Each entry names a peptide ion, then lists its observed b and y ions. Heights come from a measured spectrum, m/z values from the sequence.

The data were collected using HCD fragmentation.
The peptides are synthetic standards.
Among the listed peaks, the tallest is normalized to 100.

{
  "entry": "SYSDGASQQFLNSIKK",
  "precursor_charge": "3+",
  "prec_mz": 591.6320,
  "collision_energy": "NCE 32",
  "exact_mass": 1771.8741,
  "mz_array": [147.113, 251.103, 275.208, 338.135, 388.292, 475.324, 589.367, 596.838, 632.356, 660.867, 702.451, 718.381, 761.897, 843.428, 849.519, 977.578, 1105.636, 1192.668],
  "intensity_array": [32, 54, 29, 7, 4, 14, 29, 25, 11, 46, 32, 25, 100, 4, 39, 32, 14, 25],
  "label": ["y(1)", "b(2)", "y(2)", "b(3)", "y(3)", "y(4)", "y(5)", "y(10)^2", "y(11)^2", "y(12)^2", "y(6)", "y(13)^2", "y(14)^2", "y(15)^2", "y(7)", "y(8)", "y(9)", "y(10)"]
}

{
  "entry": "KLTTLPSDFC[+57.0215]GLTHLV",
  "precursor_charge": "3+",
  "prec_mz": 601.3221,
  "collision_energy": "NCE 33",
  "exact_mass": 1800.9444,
  "mz_array": [118.086, 231.170, 242.186, 291.684, 320.195, 327.713, 343.234, 368.229, 400.210, 428.742, 444.282, 469.277, 473.744, 502.277, 557.366, 582.361, 623.300, 639.382, 741.451, 799.413, 856.477, 946.482, 1003.546, 1061.508, 1148.541, 1220.598],
  "intensity_array": [18, 18, 10, 3, 3, 3, 32, 36, 27, 5, 10, 37, 9, 3, 100, 10, 21, 85, 7, 45, 72, 10, 21, 5, 4, 3],
  "label": ["y(1)", "y(2)", "b(2)", "y(5)^2", "y(6)^2", "b(6)^2", "b(3)", "y(3)", "y(7)^2", "b(8)^2", "b(4)", "y(4)", "y(8)^2", "b(9)^2", "b(5)", "y(5)", "y(11)^2", "y(6)", "b(7)", "y(7)", "b(8)", "y(8)", "b(9)", "y(9)", "y(10)", "b(11)"]
}

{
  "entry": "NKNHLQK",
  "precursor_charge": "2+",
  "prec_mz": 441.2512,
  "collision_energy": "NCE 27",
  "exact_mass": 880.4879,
  "mz_array": [147.113, 243.145, 275.171, 304.169, 320.182, 357.188, 368.198, 384.230, 388.255, 494.247, 525.314, 607.331, 639.357, 735.390, 767.452],
  "intensity_array": [48, 18, 26, 3, 2, 8, 21, 42, 22, 21, 32, 36, 100, 40, 6],
  "label": ["y(1)", "b(2)", "y(2)", "b(5)^2", "y(5)^2", "b(3)", "b(6)^2", "y(6)^2", "y(3)", "b(4)", "y(4)", "b(5)", "y(5)", "b(6)", "y(6)"]
}

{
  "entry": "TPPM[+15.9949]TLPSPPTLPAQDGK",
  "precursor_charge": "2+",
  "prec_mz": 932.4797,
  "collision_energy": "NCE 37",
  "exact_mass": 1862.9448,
  "mz_array": [147.113, 199.108, 204.134, 296.160, 319.161, 443.196, 447.220, 518.257, 544.244, 615.310, 657.328, 728.394, 829.441, 841.412, 881.956, 926.494, 1023.547, 1110.579, 1207.632, 1421.763],
  "intensity_array": [3, 16, 14, 12, 14, 12, 8, 8, 3, 100, 8, 13, 5, 2, 1, 11, 74, 6, 27, 1],
  "label": ["y(1)", "b(2)", "y(2)", "b(3)", "y(3)", "b(4)", "y(4)", "y(5)", "b(5)", "y(6)", "b(6)", "y(7)", "y(8)", "b(8)", "y(17)^2", "y(9)", "y(10)", "y(11)", "y(12)", "y(14)"]
}

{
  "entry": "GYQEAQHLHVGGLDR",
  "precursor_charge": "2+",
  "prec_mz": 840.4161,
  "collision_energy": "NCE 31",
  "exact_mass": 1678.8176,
  "mz_array": [175.119, 221.092, 349.151, 460.251, 478.193, 502.275, 517.273, 549.230, 601.823, 616.341, 666.344, 730.374, 753.400, 814.348, 866.484, 927.432, 1003.543, 1064.491, 1131.602, 1163.559, 1202.639, 1331.682, 1505.713],
  "intensity_array": [39, 6, 20, 7, 9, 16, 60, 8, 23, 42, 7, 20, 100, 23, 58, 31, 63, 20, 30, 16, 22, 7, 15],
  "label": ["y(1)", "b(2)", "b(3)", "y(4)", "b(4)", "y(9)^2", "y(5)", "b(5)", "y(11)^2", "y(6)", "y(12)^2", "y(13)^2", "y(7)", "b(7)", "y(8)", "b(8)", "y(9)", "b(9)", "y(10)", "b(10)", "y(11)", "y(12)", "b(14)"]
}

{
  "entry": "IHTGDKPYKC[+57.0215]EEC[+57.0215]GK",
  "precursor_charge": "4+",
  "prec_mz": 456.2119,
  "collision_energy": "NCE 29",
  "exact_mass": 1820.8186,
  "mz_array": [147.113, 204.134, 251.150, 326.674, 352.198, 364.165, 390.835, 433.534, 443.880, 455.691, 490.883, 493.208, 524.246, 524.566, 537.223, 559.245, 570.252, 585.750, 622.250, 649.797, 652.341, 735.821, 782.281, 786.345, 910.376, 1170.492],
  "intensity_array": [24, 14, 59, 5, 10, 32, 48, 7, 7, 8, 8, 9, 21, 78, 27, 13, 43, 100, 13, 13, 7, 14, 28, 10, 11, 6],
  "label": ["y(1)", "y(2)", "b(2)", "b(6)^2", "b(3)", "y(3)", "y(9)^3", "y(10)^3", "b(11)^3", "y(7)^2", "y(12)^3", "y(4)", "b(5)", "y(13)^3", "y(8)^2", "b(14)^3", "y(14)^3", "y(9)^2", "y(5)", "y(10)^2", "b(6)", "y(12)^2", "y(6)", "y(13)^2", "y(7)", "y(9)"]
}

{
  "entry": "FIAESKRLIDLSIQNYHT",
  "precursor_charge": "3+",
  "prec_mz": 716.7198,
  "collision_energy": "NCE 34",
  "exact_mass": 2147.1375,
  "mz_array": [129.066, 257.124, 261.160, 332.197, 416.737, 420.188, 461.239, 473.279, 529.821, 534.231, 587.335, 643.877, 662.289, 687.393, 736.896, 743.935, 775.373, 800.944, 807.964, 832.468, 844.460, 862.405, 864.986, 908.981, 944.500, 946.517, 975.489, 1001.042, 1058.636, 1090.516, 1173.663, 1203.600, 1286.747, 1316.684, 1373.779, 1486.863],
  "intensity_array": [1, 100, 85, 17, 3, 16, 3, 3, 2, 19, 11, 3, 15, 7, 4, 3, 10, 5, 7, 3, 15, 17, 6, 12, 75, 5, 15, 6, 3, 7, 9, 2, 2, 3, 2, 2],
  "label": ["y(2)^2", "y(2)", "b(2)", "b(3)", "b(7)^2", "y(3)", "b(4)", "b(8)^2", "b(9)^2", "y(4)", "b(10)^2", "b(11)^2", "y(5)", "b(12)^2", "y(12)^2", "b(13)^2", "y(6)", "y(13)^2", "b(14)^2", "b(7)", "y(14)^2", "y(7)", "b(15)^2", "y(15)^2", "y(16)^2", "b(16)^2", "y(8)", "y(17)^2", "b(9)", "y(9)", "b(10)", "y(10)", "b(11)", "y(11)", "b(12)", "b(13)"]
}

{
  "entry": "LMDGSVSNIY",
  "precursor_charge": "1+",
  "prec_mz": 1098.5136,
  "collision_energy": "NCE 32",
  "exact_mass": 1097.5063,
  "mz_array": [182.081, 245.132, 295.165, 360.159, 409.208, 417.180, 496.240, 504.212, 603.281, 690.313, 739.362, 804.356, 854.389, 917.440],
  "intensity_array": [5, 50, 32, 62, 19, 47, 11, 73, 49, 43, 5, 100, 16, 100],
  "label": ["y(1)", "b(2)", "y(2)", "b(3)", "y(3)", "b(4)", "y(4)", "b(5)", "b(6)", "b(7)", "y(7)", "b(8)", "y(8)", "b(9)"]
}

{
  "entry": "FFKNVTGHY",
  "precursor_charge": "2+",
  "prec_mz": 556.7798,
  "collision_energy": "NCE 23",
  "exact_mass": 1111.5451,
  "mz_array": [182.081, 295.144, 319.140, 376.162, 409.711, 423.239, 466.243, 477.209, 483.246, 537.282, 576.278, 636.350, 690.321, 737.398, 794.420, 818.416, 931.478, 965.484],
  "intensity_array": [14, 31, 11, 19, 88, 8, 100, 33, 44, 11, 19, 18, 77, 10, 12, 93, 7, 9],
  "label": ["y(1)", "b(2)", "y(2)", "y(3)", "y(7)^2", "b(3)", "b(8)^2", "y(4)", "y(8)^2", "b(4)", "y(5)", "b(5)", "y(6)", "b(6)", "b(7)", "y(7)", "b(8)", "y(8)"]
}